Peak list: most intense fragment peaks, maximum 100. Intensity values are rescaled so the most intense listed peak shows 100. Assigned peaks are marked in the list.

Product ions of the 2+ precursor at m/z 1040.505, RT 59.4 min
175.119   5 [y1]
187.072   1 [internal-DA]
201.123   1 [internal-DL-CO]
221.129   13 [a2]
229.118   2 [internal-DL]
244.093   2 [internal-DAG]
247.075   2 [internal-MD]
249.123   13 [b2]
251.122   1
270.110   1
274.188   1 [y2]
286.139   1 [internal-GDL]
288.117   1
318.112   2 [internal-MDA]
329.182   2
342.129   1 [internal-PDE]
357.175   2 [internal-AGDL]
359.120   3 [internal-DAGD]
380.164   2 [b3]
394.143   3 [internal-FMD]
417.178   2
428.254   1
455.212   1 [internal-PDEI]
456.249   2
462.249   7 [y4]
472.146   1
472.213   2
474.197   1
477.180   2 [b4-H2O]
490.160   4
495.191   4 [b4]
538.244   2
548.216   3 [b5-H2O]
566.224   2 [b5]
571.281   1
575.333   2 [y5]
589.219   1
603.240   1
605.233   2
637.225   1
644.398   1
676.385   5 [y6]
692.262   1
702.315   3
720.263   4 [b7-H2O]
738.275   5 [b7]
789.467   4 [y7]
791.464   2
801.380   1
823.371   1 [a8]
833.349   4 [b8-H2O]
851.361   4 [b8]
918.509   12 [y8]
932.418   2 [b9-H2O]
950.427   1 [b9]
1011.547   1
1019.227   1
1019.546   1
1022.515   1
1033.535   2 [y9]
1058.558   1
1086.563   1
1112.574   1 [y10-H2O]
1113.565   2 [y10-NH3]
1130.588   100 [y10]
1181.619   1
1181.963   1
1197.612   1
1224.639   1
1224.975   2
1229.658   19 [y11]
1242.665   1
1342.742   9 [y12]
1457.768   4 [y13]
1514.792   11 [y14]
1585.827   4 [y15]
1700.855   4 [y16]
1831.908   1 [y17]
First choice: TFMDAGDLVPDEITIGMVR (confident)
Modified residues: none | Formula: C90H146N22O30S2 | Matched intensity: 84% | Bond coverage: 16 of 18 | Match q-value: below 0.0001 | Protein match: Adenylate kinase (adk, Q0RRQ0) | Position in protein: 51-69 | Species: Frankia alni | Neutral mass: 2078.995 Da | Order not shown by the fragments: T1-F2, G16-M17

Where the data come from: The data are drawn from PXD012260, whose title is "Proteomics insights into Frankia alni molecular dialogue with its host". Material from Frankia alni ACN14a was analysed. The sample: strain: ACN14a. Digested with trypsin. Source instrument: Q Exactive.